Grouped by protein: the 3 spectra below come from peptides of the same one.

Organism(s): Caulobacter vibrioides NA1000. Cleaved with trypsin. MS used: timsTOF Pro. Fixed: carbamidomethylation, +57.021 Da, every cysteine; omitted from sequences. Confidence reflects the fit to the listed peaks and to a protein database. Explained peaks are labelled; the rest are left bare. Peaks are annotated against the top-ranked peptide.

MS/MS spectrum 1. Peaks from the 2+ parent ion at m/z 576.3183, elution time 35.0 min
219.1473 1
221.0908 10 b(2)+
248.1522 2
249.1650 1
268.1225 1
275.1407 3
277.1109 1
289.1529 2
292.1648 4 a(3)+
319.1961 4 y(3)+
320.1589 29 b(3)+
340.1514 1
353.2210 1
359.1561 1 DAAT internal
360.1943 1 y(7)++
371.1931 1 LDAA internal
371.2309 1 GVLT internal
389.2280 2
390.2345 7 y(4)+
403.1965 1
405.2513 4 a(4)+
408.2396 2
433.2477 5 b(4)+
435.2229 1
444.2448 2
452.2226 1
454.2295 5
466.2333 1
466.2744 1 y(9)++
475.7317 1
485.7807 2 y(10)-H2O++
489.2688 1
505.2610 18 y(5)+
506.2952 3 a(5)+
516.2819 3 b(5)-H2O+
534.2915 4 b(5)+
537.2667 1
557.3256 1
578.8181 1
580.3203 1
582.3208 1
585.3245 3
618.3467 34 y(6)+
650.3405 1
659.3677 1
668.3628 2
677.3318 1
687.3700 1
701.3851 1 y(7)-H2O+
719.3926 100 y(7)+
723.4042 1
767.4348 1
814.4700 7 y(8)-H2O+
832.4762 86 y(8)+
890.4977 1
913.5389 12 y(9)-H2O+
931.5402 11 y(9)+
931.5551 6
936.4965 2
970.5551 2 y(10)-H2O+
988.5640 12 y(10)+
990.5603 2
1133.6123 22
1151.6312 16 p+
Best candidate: YGVLTLDAATK
Estimated confidence: confident, 99%

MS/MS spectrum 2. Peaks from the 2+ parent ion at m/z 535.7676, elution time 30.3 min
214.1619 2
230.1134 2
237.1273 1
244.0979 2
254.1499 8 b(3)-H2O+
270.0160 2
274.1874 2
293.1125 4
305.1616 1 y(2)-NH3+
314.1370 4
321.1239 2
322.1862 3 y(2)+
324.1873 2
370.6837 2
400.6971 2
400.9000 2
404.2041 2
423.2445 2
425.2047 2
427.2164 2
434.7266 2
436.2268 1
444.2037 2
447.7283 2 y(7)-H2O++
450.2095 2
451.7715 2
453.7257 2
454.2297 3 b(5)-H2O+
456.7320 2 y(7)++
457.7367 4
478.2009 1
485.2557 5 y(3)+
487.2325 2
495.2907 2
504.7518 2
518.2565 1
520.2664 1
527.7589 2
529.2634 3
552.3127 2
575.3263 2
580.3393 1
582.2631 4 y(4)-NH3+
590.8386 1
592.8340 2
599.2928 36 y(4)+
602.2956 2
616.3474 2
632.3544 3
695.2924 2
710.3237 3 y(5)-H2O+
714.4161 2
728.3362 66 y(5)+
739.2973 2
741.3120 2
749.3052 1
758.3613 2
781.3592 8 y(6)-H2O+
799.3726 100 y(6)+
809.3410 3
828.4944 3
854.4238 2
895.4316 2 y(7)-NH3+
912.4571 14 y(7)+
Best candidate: GTLAENYFR
Estimated confidence: confident, 99%

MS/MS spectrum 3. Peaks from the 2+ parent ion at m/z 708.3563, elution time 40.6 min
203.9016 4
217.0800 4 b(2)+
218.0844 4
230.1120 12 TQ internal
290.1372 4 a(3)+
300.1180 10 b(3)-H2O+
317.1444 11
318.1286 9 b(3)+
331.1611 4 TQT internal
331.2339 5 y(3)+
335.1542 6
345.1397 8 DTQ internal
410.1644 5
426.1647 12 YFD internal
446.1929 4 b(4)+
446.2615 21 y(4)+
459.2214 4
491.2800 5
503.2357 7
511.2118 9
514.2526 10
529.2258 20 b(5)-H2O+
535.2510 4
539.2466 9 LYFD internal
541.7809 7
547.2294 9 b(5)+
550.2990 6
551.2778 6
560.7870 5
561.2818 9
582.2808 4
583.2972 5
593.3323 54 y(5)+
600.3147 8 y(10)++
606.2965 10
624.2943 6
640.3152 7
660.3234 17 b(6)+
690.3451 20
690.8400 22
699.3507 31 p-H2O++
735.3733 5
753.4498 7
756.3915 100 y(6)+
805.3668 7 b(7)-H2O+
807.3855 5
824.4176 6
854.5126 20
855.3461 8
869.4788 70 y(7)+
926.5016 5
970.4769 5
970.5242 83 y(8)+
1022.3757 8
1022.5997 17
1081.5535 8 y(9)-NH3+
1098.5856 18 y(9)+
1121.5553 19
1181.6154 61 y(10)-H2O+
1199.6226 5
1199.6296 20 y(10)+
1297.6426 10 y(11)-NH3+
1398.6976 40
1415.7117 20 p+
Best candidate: TDTQTLYFDLAK
Estimated confidence: confident, 99%

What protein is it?
TonB dependent receptor (CCNA_02743, A0A0H3C9W4).

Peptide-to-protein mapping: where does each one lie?
YGVLTLDAATK (83-93), GTLAENYFR (114-122), TDTQTLYFDLAK (352-363).

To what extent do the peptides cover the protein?
They cover 4% of the protein, 32 of its 802 residues.